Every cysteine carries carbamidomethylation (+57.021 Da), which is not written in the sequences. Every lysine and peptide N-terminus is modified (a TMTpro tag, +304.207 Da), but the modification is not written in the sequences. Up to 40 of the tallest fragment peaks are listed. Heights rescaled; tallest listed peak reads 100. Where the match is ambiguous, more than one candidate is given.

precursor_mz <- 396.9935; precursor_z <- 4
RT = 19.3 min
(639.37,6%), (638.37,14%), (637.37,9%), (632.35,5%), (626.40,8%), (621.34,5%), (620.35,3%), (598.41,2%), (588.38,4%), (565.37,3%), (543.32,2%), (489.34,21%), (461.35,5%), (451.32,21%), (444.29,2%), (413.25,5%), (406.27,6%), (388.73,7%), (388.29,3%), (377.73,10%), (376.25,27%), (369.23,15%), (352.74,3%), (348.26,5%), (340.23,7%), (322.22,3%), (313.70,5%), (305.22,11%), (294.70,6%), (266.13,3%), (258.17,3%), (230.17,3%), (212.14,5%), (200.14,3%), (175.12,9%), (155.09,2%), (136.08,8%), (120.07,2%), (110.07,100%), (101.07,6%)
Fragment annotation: {"y1 +K": 451.32, "y2 +H": 588.38, "y2 2+": 294.70, "b1 +A": 376.25, "b2 +I": 489.34, "b3 +H": 626.40, "b3 2+": 313.70, "b4 2+ +Q": 377.73, "b5 2+ +A": 413.25, "a1": 348.26, "a2": 461.35, "a3": 598.41, "internal HQ": 266.13, "immonium Q": 101.07, "immonium H": 110.07, "intact tag": 305.22}
Assignment: AIHQAATHK
Reliability: high
Alternatives: none
PTMs: only the fixed ones
Elemental formula: C58[13C]14H119N17[15N]4O18
Error: +3.5 ppm
Intensity explained: 65%
Bonds covered: 7 of 8
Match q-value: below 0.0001
Source protein: Ras and Rab interactor 1 (Rin1, Q921Q7)
Location: 152-160
Measured neutral mass: 1583.945 Da

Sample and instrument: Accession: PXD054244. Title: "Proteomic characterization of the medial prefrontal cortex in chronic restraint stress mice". Taxon: Mus musculus. Medial prefrontal cortex lysed in SDS buffer with protease inhibitors, reduced with DTT, alkylated with iodoacetamide, acetone precipitated, digested, TMT labelled; LC-MS/MS on Orbitrap Fusion Lumos. Sample details: material: medial prefrontal cortex. Enzymatic digestion was performed using trypsin. The peptides were measured on Orbitrap Fusion Lumos.